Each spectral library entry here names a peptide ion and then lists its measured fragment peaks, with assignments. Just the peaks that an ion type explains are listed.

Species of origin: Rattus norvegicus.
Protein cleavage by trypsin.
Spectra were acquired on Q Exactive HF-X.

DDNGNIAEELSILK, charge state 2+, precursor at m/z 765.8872
203.070	11	a2
231.060	21	b2
260.200	26	y2
330.130	12	internal-AEE
373.280	14	y3
384.110	9	b4-H2O
402.120	15	b4
443.210	8	internal-IAEE
460.310	32	y4
499.140	29	b5-NH3
516.170	13	b5
573.400	16	y5
612.220	10	b6-NH3
629.250	13	b6
702.440	20	y6
813.480	7	y7-H2O
831.480	32	y7
884.510	6	y8-H2O
902.520	100	y8
1015.610	23	y9
1129.640	7	y10
1186.680	9	y11
ID confidence: near certain, 99%

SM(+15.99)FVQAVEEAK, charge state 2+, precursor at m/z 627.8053
200.140	6	y2-H2O
218.150	22	y2
235.070	100	b2
259.090	9	internal-EE
299.170	13	internal-VQA
329.180	13	y3-H2O
347.190	16	y3
382.140	48	b3
446.240	12	internal-FVQA
458.220	10	y4-H2O
476.230	32	y4
481.210	6	b4
575.300	21	y5
646.340	33	y6
756.390	20	y7-H2O
757.370	30	y7-NH3
774.400	38	y7
873.470	35	y8
1020.530	53	y9
ID confidence: near certain, 99%

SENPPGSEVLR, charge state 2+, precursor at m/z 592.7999
217.080	38	b2
288.200	4	y2
313.110	3	b3-H2O
331.120	8	b3
379.210	42	y7^2
387.270	6	y3
411.150	4	b4-NH3
427.740	95	y8^2
476.250	5	y9-NH3^2
516.320	4	y4
603.350	6	y5
660.370	25	y6
757.420	100	y7
836.460	6	y8-H2O
837.440	4	y8-NH3
854.470	72	y8
968.520	14	y9
ID confidence: near certain, 99%

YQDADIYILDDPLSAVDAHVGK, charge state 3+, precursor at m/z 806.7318
229.120	22	internal-DI
275.100	26	b2-NH3
292.130	64	b2
303.200	24	y3
392.180	28	internal-DIY
407.160	35	b3
415.180	46	internal-DADI
423.200	24	internal-VDAH
430.160	20	internal-QDAD
440.260	45	y4
511.300	51	y5
547.300	27	y11^2
593.220	34	b5
626.330	41	y6
706.300	31	b6
725.400	35	y7
796.430	41	y8
869.370	34	b7
883.460	99	y9
982.450	19	b8
996.550	22	y10
1093.600	100	y11
1208.620	22	y12
1323.650	40	y13
1436.740	31	y14
ID confidence: near certain, 99%